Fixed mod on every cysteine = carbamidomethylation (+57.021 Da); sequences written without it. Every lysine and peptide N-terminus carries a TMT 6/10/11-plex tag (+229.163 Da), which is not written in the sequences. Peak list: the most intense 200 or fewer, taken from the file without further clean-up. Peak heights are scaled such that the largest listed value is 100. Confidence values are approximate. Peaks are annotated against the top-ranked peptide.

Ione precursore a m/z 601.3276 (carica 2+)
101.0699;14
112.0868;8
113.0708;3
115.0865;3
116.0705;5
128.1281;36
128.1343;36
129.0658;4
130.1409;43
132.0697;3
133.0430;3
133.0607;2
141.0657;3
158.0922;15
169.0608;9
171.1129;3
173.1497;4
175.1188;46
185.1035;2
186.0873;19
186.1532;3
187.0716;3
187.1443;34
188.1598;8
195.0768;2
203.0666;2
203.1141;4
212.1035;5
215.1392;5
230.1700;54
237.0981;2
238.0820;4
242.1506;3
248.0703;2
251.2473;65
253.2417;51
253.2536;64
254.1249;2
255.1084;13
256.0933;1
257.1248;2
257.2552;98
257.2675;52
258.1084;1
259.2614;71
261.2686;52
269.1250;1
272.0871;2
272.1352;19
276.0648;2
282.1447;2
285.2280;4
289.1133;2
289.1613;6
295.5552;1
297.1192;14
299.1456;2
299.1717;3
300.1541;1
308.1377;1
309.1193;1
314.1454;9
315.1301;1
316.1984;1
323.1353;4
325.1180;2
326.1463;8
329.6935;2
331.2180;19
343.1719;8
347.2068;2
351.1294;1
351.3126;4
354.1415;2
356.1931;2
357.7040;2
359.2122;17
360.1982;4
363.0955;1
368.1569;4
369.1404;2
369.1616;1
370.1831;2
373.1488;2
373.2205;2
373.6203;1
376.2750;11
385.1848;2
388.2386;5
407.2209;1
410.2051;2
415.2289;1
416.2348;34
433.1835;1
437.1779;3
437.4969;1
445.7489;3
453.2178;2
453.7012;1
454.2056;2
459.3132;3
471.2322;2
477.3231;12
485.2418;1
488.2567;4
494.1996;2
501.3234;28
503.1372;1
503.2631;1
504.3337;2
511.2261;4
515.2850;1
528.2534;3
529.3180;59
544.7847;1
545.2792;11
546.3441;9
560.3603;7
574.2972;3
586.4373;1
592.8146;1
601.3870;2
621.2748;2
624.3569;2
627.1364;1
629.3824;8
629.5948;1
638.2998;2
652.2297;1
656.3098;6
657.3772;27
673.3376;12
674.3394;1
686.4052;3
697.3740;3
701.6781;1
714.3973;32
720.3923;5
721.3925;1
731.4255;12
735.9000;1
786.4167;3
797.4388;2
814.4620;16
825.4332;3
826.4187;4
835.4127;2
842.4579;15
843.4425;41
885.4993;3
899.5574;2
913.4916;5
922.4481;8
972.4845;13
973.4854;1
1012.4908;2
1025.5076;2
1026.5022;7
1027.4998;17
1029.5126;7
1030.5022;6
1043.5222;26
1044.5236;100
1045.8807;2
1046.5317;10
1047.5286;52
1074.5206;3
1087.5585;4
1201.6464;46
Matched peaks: 175.12 y1 | 289.16 y2 | 360.20 y3 | 488.26 y4 | 545.28 y5 | 673.34 y6 | 786.42 y7 | 843.44 y8 | 359.21 b1 | 416.23 b2 | 529.32 b3 | 657.38 b4 | 714.40 b5 | 842.46 b6 | 913.49 b7 | 158.09 y1-NH3 | 272.14 y2-NH3 | 343.17 y3-NH3 | 471.23 y4-NH3 | 528.25 y5-NH3 | 656.31 y6-NH3 | 826.42 y8-NH3 | 697.37 b5-NH3 | 825.43 b6-NH3 | 331.22 a1 | 388.24 a2 | 501.32 a3 | 629.38 a4 | 686.41 a5 | 814.46 a6 | 885.50 a7 | 592.81 prec-NH3^2+ | 1201.65 prec | 257.12 internal GQA | 299.17 internal GLQ | 314.15 internal QGQ | 356.19 internal GLQG | 385.18 internal QGQA | 101.07 Imm-Q | 112.09 Imm-R-NH3 | 230.17 intact tag | 128.13 tag reporter | 128.13 tag reporter | 130.14 tag reporter | 674.34 y6 isotope
Assignment: EGLQGQANR (secure, 99%)
Chemical formula: C46[13C]4H85N16[15N]O17 | Theoretical neutral mass: 1200.6414 Da | Backbone bonds with an ion: 8 of 8 | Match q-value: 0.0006 | Protein's organism: Mytilus galloprovincialis | Order taken from the database: none

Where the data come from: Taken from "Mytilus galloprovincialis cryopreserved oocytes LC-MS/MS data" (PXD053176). The sample was prepared from Mytilus galloprovincialis. Experimental condition: material: oocytes; multiplexed conditions: seawater control, DMSO 1.5 M, ethylene glycol 1.5 M, each cryoprotectant with flash freezing or monitored slow freezing; fraction: 2. Protease used: trypsin. Instrument | LTQ Orbitrap Elite.